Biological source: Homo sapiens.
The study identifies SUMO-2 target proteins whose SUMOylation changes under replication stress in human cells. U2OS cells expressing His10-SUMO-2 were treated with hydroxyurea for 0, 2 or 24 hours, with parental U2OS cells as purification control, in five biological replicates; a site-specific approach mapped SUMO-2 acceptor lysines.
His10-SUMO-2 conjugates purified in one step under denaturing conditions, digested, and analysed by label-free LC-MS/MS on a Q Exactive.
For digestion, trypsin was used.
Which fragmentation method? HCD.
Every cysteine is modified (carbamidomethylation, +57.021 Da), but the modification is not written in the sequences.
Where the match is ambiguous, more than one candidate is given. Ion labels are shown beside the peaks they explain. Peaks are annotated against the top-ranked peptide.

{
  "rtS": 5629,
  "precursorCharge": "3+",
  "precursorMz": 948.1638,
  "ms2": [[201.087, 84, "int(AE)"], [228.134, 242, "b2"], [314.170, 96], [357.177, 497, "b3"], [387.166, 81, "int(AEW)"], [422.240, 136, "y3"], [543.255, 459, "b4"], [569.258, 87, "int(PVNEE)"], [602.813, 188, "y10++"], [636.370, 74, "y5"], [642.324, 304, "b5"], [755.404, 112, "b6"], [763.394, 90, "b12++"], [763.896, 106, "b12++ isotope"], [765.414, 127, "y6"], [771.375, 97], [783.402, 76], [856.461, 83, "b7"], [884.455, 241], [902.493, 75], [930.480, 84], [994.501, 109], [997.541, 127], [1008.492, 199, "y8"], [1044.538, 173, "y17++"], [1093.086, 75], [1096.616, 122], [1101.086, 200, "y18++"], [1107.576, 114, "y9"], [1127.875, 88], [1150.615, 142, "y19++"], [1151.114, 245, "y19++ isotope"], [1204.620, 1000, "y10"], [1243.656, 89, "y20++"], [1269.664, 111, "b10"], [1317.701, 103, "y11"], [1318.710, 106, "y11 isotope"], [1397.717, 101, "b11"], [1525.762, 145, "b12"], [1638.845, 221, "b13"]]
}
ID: [+43.0058]-LAEWVLTQREQQLPVNEETLFQK (confidence 99%)
PTMs: carbamylation on the N-terminus
Mass error: +1.2 ppm
Intensity explained: 83%
Backbone bonds with an ion: 15 of 22
Protein match: Pogo transposable element with ZNF domain (POGZ, Q7Z3K3)
Observed mass: 2841.470 Da
Residues whose order the peaks leave open: L1-A2, Q8-E10, N16-E17, T19-L20, F21-K23